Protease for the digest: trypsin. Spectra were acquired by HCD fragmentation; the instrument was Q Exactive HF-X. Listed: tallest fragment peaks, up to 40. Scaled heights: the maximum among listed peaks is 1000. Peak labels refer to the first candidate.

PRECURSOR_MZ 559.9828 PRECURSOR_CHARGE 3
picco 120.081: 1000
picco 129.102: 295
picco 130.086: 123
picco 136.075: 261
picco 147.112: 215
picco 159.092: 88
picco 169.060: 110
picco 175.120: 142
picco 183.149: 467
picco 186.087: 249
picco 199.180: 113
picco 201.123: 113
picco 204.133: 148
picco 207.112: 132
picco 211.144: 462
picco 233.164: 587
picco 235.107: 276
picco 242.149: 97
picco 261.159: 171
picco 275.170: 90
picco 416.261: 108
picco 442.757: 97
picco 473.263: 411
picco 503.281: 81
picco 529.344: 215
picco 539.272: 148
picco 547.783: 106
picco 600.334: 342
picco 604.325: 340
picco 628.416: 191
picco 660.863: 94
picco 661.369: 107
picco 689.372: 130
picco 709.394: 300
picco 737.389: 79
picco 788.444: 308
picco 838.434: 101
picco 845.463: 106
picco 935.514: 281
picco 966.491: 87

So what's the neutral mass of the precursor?
Result 1676.927 Da; calc: (m/z − 1.00728) × 3.

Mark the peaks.
147.112 [y1 +K]; 204.133 [y2 +G]; 275.170 [y3 +A]; 503.281 [y5 +DL]; 600.334 [y6 +P]; 737.389 [y7 +H]; 838.434 [y8 +T]; 966.491 [y9 +Q]; 547.783 [y10^2+ +Q]; 604.325 [y11^2+ +I]; 660.863 [y12^2+ +L]; 709.394 [y13^2+ +P]; 473.263 [y13^3+]; 261.159 [b2 +LF]; 129.102 [y1-18]; 130.086 [y1-17]; 539.272 [y10-17^2+]; 233.164 [a2]; 183.149 [int. PL-28]; 211.144 [int. PL]; 242.149 [int. IQ]; 120.081 [immonium F]; 661.369 [y12^2+ 13C]

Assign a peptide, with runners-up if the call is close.
LFPLIQQTHPDLAGK [99%]